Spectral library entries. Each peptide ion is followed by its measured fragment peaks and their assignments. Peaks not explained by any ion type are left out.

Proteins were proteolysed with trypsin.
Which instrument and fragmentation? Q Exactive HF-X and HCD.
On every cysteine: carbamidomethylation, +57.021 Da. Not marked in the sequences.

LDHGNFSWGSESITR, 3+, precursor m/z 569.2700
120.081 8038 "Imm-F", 127.050 813 "int(GS-H2O)", 145.061 361 "int(GS)", 158.092 464 "y1-NH3", 159.091 9754 "Imm-W", 172.072 355 "int(GN)"
175.119 2829 "y1", 186.123 488 "y3-H2O++", 195.088 425 "int(HG)", 199.072 509 "int(SE-H2O)", 201.124 1147 "a2", 217.081 709 "int(SE)"
246.125 607 "int(SW-CO)", 253.093 362 "int(DH)", 259.140 580 "y2-NH3", 274.120 515 "int(SW)", 276.166 1300 "y2", 309.130 501 "int(HGN)"
366.181 970 "b3", 389.251 879 "y3", 424.154 487 "int(DHGN)", 459.715 494 "y8-NH3++", 476.283 4449 "y4", 537.242 1165 "b5"
542.730 390 "b10-NH3++", 587.309 644 "y5-H2O", 605.326 2455 "y5", 656.316 867 "a6", 684.308 1856 "b6", 692.355 3786 "y6"
731.370 1620 "y7-H2O", 749.379 10000 "y7", 753.330 3294 "b7-H2O", 771.339 2268 "b7", 917.453 542 "y8-H2O", 935.457 2462 "y8"
Reliability: 99%